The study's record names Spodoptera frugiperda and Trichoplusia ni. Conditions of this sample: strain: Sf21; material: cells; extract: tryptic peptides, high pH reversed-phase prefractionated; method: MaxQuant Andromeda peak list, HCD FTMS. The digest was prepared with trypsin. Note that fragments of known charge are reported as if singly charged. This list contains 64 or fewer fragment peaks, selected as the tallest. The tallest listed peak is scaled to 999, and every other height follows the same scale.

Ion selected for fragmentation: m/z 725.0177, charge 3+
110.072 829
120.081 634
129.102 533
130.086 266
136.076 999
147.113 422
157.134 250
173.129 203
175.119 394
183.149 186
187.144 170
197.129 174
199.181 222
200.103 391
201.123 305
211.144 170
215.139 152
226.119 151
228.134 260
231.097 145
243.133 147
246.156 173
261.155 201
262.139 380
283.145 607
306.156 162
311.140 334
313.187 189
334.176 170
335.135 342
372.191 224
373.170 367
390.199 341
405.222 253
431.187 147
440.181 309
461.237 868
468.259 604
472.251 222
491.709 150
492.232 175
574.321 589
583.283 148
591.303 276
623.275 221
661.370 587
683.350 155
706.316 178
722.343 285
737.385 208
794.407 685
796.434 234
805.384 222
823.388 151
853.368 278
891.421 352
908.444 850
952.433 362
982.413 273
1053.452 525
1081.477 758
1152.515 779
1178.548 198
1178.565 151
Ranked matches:
1) VPAHWMTEEAINGYLAQDK (0.99)
PTMs: none; Precursor mass error: +0.1 ppm; Explained intensity: 61%; Cleavages seen: 16 of 18; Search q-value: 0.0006; Stretches of unproven order: V1-P2, A3-H4
Matched peaks:
| m/z | ion |
|---|---|
| 147.113 | y1+ +K |
| 262.139 | y2+ +D |
| 390.199 | y3+ +Q |
| 461.237 | y4+ +A |
| 574.321 | y5+ +L |
| 737.385 | y6+ +Y |
| 794.407 | y7+ +G |
| 908.444 | y8+ +N |
| 197.129 | b2+ +VP |
| 405.222 | b4+ +AH |
| 591.303 | b5+ +W |
| 722.343 | b6+ +M |
| 823.388 | b7+ +T |
| 952.433 | b8+ +E |
| 1081.477 | b9+ +E |
| 1152.515 | b10+ +A |
| 129.102 | y1-H2O+ |
| 130.086 | y1-NH3+ |
| 372.191 | y3-H2O+ |
| 373.170 | y3-NH3+ |
| 891.421 | y8-NH3+ |
| 805.384 | b7-H2O+ |
| 200.103 | int AQ |
| 228.134 | int IN |
| 231.097 | int TE |
| 306.156 | int PAH |
| 313.187 | int LAQ |
| 334.176 | int GYL |
| 335.135 | int NGY |
| 492.232 | int PAHW |
| 623.275 | int PAHWM |
| 110.072 | imm. H |
| 136.076 | imm. Y |